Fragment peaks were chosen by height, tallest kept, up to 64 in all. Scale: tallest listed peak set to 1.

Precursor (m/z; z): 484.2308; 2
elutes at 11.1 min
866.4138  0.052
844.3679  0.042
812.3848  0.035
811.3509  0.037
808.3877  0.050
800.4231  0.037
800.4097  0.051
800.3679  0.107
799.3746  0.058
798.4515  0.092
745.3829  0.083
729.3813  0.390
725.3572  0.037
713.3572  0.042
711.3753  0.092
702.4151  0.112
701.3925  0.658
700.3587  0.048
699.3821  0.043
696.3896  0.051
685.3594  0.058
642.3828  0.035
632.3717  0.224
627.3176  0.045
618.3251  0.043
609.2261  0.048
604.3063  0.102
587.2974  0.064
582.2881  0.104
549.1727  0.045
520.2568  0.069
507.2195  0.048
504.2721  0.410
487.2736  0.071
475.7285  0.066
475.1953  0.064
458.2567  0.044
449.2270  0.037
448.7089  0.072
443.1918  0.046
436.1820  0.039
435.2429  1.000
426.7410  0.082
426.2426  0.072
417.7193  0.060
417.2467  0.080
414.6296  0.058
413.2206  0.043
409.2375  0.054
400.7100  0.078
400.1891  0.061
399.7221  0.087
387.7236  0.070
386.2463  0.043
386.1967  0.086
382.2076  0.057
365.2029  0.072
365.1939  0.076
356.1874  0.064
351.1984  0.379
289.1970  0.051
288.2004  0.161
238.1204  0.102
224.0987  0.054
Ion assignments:
288.2004	y2+ +LR
417.2467	y3+ +E
504.2721	y4+ +S
632.3717	y5+ +K
799.3746	y6+ +S[+79.9663]
400.1891	y6++
448.7089	y7++ +P
701.3925	y6-H3PO4+
351.1984	y6-H3PO4++
798.4515	y7-H3PO4+
399.7221	y7-H3PO4++
238.1204	b3-H3PO4+
582.2881	b6-H3PO4+
435.2429	precursor-H3PO4++
475.7285	precursor-NH3++
458.2567	internal KSEL
609.2261	internal PS[+79.9663]KSE
Proposed sequence: APS[+79.9663]KSELR [near certain]
PTMs: phosphorylation on S3
Molecular formula: C37H67N12O16P
Calculated mass: 966.4536 Da
Protein's organism: Homo sapiens
Precursor neutral mass: 966.447 Da
Order taken from the database: L7-R8

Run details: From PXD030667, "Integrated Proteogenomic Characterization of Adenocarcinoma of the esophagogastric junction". Species: Homo sapiens. The digesting enzyme was trypsin. The experiment used autoflex as its mass spectrometer.